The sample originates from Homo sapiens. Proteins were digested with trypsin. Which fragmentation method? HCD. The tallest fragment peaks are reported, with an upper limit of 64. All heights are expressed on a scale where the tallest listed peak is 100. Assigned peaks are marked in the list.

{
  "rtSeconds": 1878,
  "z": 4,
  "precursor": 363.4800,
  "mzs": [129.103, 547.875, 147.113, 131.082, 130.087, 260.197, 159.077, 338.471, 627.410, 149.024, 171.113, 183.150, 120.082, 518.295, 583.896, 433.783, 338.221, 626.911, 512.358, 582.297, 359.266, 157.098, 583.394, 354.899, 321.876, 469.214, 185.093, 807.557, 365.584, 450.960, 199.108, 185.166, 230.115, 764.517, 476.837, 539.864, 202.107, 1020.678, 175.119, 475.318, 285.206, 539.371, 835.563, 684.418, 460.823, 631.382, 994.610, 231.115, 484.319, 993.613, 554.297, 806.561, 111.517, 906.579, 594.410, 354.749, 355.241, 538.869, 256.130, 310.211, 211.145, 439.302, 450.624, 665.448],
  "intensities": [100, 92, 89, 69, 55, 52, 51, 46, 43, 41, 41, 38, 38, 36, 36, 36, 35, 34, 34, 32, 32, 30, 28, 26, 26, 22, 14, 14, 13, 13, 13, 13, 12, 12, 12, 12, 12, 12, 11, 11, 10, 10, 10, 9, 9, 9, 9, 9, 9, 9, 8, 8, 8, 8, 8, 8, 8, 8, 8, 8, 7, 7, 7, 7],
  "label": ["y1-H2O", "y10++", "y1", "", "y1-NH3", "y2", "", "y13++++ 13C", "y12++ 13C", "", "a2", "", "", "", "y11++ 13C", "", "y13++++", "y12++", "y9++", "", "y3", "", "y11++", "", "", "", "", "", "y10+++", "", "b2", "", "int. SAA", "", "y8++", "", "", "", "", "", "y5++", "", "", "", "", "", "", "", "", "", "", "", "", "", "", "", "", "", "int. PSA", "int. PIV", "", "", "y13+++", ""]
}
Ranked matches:
1) TPSAAAVRKPIVLK - 90%
Modified residues: none
Chemical formula: C66H119N19O17
Matched intensity: 52%
Bonds covered: 10 of 13
From protein: Sororin (CDCA5, Q96FF9)